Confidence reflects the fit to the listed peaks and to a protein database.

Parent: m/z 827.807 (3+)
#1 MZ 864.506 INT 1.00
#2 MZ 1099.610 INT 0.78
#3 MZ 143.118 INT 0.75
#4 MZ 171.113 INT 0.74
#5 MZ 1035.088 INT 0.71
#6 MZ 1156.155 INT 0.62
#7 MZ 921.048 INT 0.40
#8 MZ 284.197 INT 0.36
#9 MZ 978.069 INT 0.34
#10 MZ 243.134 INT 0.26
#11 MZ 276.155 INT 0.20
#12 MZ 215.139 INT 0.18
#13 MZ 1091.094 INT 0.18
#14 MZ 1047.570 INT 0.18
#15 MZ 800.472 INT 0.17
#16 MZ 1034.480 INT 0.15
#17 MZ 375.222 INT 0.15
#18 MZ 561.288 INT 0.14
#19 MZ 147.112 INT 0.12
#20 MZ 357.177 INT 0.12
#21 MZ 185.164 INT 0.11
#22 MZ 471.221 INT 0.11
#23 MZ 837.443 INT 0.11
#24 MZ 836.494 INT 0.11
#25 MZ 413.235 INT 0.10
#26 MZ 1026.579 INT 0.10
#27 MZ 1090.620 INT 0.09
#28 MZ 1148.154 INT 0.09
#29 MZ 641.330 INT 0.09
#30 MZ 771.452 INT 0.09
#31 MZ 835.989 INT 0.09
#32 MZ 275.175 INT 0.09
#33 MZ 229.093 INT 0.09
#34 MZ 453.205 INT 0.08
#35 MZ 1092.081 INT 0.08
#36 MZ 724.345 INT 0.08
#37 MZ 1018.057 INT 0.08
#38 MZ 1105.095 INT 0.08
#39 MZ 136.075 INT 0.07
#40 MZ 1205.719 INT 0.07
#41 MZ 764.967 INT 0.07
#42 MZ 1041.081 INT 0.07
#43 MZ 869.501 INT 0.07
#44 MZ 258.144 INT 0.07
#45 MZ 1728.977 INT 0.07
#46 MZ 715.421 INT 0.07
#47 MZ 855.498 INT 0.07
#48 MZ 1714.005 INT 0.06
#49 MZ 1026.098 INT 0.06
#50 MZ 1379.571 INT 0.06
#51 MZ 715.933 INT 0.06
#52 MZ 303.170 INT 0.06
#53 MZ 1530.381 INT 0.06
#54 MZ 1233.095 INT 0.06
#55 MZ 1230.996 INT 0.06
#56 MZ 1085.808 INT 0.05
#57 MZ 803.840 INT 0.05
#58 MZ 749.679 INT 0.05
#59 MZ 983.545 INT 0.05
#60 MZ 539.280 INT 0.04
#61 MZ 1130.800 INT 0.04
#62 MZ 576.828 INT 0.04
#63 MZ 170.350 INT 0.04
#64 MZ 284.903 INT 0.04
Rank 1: AVLENNLGAAVLRIPILYGEVEK (99%)
Backbone bonds with an ion: 16 of 22; Taxon: Homo sapiens; Neutral mass: 2480.399 Da; Order not fixed by the main ion series: A1-V2, A10-V11, L12-I14, P15-I16, G19-E20
Fragment ions:
#1 MZ 864.506 INT 1.00 = y16^2
#2 MZ 1099.610 INT 0.78 = y20^2
#3 MZ 143.118 INT 0.75 = a2
#4 MZ 171.113 INT 0.74 = b2
#5 MZ 1035.088 INT 0.71 = y19^2
#6 MZ 1156.155 INT 0.62 = y21^2
#7 MZ 921.048 INT 0.40 = y17^2
#8 MZ 284.197 INT 0.36 = b3
#9 MZ 978.069 INT 0.34 = y18^2
#10 MZ 243.134 INT 0.26 = int(LE)
#11 MZ 276.155 INT 0.20 = y2
#12 MZ 215.139 INT 0.18 = int(LE-CO)
#13 MZ 1091.094 INT 0.18 = y20-NH3^2
#14 MZ 1047.570 INT 0.18 = y9
#15 MZ 800.472 INT 0.17 = y14^2
#16 MZ 1034.480 INT 0.15 = unassigned
#17 MZ 375.222 INT 0.15 = y3
#18 MZ 561.288 INT 0.14 = y5
#19 MZ 147.112 INT 0.12 = y1
#20 MZ 357.177 INT 0.12 = int(LEN)
#21 MZ 185.164 INT 0.11 = unassigned
#22 MZ 471.221 INT 0.11 = int(LENN)
#23 MZ 837.443 INT 0.11 = y7
#24 MZ 836.494 INT 0.11 = y15^2 13C
#25 MZ 413.235 INT 0.10 = b4
#26 MZ 1026.579 INT 0.10 = y19-NH3^2
#27 MZ 1090.620 INT 0.09 = unassigned
#28 MZ 1148.154 INT 0.09 = unassigned
#29 MZ 641.330 INT 0.09 = b6
#30 MZ 771.452 INT 0.09 = unassigned
#31 MZ 835.989 INT 0.09 = y15^2
#32 MZ 275.175 INT 0.09 = unassigned
#33 MZ 229.093 INT 0.09 = int(NN)
#34 MZ 453.205 INT 0.08 = unassigned
#35 MZ 1092.081 INT 0.08 = unassigned
#36 MZ 724.345 INT 0.08 = y6
#37 MZ 1018.057 INT 0.08 = unassigned
#38 MZ 1105.095 INT 0.08 = unassigned
#39 MZ 136.075 INT 0.07 = Y immonium
#40 MZ 1205.719 INT 0.07 = unassigned
#41 MZ 764.967 INT 0.07 = unassigned
#42 MZ 1041.081 INT 0.07 = unassigned
#43 MZ 869.501 INT 0.07 = unassigned
#44 MZ 258.144 INT 0.07 = y2-H2O
#45 MZ 1728.977 INT 0.07 = unassigned
#46 MZ 715.421 INT 0.07 = y12^2
#47 MZ 855.498 INT 0.07 = y16-H2O^2
#48 MZ 1714.005 INT 0.06 = unassigned
#49 MZ 1026.098 INT 0.06 = unassigned
#50 MZ 1379.571 INT 0.06 = unassigned
#51 MZ 715.933 INT 0.06 = unassigned
#52 MZ 303.170 INT 0.06 = unassigned
#53 MZ 1530.381 INT 0.06 = unassigned
#54 MZ 1233.095 INT 0.06 = unassigned
#55 MZ 1230.996 INT 0.06 = unassigned
#56 MZ 1085.808 INT 0.05 = unassigned
#57 MZ 803.840 INT 0.05 = unassigned
#58 MZ 749.679 INT 0.05 = unassigned
#59 MZ 983.545 INT 0.05 = unassigned
#60 MZ 539.280 INT 0.04 = unassigned
#61 MZ 1130.800 INT 0.04 = unassigned
#62 MZ 576.828 INT 0.04 = unassigned
#63 MZ 170.350 INT 0.04 = unassigned
#64 MZ 284.903 INT 0.04 = unassigned

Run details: The sample was sourced from Homo sapiens. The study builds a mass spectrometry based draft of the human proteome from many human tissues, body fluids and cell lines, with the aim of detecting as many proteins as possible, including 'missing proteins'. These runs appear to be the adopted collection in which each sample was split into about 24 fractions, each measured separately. Digestion was done with trypsin. The fragments were produced by HCD.